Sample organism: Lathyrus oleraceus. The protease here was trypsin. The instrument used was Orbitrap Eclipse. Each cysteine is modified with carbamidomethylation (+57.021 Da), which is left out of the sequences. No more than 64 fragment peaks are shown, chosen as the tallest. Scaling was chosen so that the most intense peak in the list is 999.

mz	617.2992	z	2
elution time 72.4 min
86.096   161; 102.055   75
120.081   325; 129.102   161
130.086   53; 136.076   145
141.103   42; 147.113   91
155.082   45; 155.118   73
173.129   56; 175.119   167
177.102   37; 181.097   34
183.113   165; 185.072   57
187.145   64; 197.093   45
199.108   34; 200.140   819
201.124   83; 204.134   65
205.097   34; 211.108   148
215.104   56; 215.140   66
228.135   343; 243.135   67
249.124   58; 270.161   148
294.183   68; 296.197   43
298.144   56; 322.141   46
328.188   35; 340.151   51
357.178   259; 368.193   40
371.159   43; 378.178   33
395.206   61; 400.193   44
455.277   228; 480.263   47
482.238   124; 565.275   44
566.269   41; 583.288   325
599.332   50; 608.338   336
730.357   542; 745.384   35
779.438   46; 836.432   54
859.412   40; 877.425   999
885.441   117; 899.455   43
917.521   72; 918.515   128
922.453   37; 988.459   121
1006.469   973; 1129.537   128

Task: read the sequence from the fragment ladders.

The neutral mass is 1232.584 Da for the 2+ precursor at m/z 617.2992.

Starting from water plus a proton (19.018), the y series reads from the C-terminus:
y1 175.119: +156.101 = R
y3 395.206: +220.087 = a gap that fits G + Y (order open)
y4 482.238: +87.032 = S
y5 583.288: +101.050 = T
y6 730.357: +147.069 = F
y7 877.425: +147.068 = F
y8 1006.469: +129.044 = E
MH+ - last y ion: 227.12 = a gap that fits A + R, or L/I + N, or Q + V (order open)

With a proton (1.007) as the starting point, the b ladder from the N-terminus reads:
b2 228.135: +227.128 = a gap that fits A + R, or L/I + N, or Q + V (order open)
b3 357.178: +129.043 = E

Sequence with mass gaps: [227.128 Da]EFFTS[220.087 Da]R.

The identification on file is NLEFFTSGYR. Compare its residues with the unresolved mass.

- NL: calculated 227.127, observed 227.128
- GY: calculated 220.085, observed 220.087
Peptide mass: 1232.583 Da (calculated).

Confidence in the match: 0.99
Peak identities: y1 175.119, y3 395.206, y4 482.238, y5 583.288, y6 730.357, y7 877.425, y8 1006.469, b2 228.135, b3 357.178, y3-NH3 378.178, y5-H2O 565.275, y7-H2O 859.412, y8-H2O 988.459, b2-NH3 211.108, b3-NH3 340.151, a2 200.140, int(LE-CO) 215.140, int(LE) 243.135, int(FT) 249.124, immonium L/I 86.096, immonium E 102.055, immonium F 120.081, immonium Y 136.076